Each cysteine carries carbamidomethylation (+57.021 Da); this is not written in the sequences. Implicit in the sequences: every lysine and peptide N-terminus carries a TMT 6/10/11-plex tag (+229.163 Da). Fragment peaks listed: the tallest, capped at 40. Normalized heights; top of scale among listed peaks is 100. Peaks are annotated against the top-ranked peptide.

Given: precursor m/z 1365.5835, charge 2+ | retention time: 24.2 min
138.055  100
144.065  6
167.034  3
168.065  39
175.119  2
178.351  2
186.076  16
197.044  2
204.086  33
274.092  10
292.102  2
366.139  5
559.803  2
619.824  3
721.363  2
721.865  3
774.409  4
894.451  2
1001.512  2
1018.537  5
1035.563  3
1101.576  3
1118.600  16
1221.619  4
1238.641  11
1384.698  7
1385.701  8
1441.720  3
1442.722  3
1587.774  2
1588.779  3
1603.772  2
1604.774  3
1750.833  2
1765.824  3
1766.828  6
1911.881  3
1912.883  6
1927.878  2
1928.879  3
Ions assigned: none made
First choice: none found
Neutral mass: 2729.152 Da

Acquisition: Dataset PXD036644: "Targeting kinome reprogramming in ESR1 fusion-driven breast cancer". The study's record names Homo sapiens and Mus musculus. Cryo-pulverized tumors lysed in 8M urea, LysC/trypsin digested, TMT11 labelled, high-pH RP fractionated (96 to 25 fractions); Fe-NTA phosphopeptide enrichment; Easy-nLC 1200 with Orbitrap Fusion Lumos, HCD. Sample details: material: patient-derived xenograft tumor; clinical group: ER-positive breast cancer; fraction: 04. Protease: trypsin. Which fragmentation method? HCD.